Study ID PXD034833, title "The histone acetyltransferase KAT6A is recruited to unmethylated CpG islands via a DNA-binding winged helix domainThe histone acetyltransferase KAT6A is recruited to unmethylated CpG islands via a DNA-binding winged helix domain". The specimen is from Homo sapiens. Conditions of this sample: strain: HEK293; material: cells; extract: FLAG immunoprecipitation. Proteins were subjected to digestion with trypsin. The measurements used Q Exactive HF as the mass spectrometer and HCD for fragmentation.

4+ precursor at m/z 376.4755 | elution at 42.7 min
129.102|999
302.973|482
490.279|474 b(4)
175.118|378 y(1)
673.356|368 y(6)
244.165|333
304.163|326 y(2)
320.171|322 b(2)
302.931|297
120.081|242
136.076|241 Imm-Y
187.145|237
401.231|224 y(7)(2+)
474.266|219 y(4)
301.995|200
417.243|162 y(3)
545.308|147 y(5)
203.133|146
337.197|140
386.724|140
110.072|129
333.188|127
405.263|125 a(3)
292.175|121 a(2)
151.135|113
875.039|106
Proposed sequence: RYIGIVKQAGLER
Reliability: high, 99%
Formula: C67H115N21O18
Intensity explained: 46%
Bond coverage: 9 of 12
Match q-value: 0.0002
Taxon: Homo sapiens
Measured neutral mass: 1501.873 Da
Stretches of unproven order: R1-Y2, I3-G4, I5-V6